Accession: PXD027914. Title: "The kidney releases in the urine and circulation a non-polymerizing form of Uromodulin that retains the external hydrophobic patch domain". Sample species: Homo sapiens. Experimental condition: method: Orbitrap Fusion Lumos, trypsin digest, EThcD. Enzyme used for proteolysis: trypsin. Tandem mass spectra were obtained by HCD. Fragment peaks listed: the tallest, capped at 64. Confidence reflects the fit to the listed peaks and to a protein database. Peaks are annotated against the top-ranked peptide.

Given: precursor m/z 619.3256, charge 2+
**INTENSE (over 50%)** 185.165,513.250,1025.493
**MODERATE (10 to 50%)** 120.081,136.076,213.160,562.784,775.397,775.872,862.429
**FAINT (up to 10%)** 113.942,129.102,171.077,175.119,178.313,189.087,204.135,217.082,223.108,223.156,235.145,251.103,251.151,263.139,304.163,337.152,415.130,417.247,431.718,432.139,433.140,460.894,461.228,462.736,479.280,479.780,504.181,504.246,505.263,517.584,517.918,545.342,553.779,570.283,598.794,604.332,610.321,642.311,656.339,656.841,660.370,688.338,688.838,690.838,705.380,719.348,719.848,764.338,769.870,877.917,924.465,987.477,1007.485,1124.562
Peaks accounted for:
y1 +R: 175.12
y2 +E: 304.16
y3 +L: 417.25
y4 +K: 545.34
y5 +D: 660.37
y6 +D: 775.40
y7 +S: 862.43
y7^2: 431.72
y8 +Y: 1025.49
y8^2: 513.25
y9 +V: 1124.56
y9^2: 562.78
b2 +LV: 213.16
y8-H2O: 1007.49
y8-H2O^2: 504.25
y9-H2O^2: 553.78
a2: 185.17
p-H2O^2: 610.32
int(YS-CO): 223.11
int(VY-CO): 235.15
int(YS): 251.10
int(VY): 263.14
Imm-Y: 136.08
Leading candidate: LVYSDDKLER (confident)
Explained intensity: 69% | Cleavages seen: 9 of 9 | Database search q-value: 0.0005 | Protein match: Atrial natriuretic peptide receptor 3 (NPR3, P17342) | Position in protein: 202-211 | Protein's organism: Homo sapiens | Neutral mass: 1236.637 Da | Cleavage: one end was not made by the enzyme | Residues the ladder does not order: none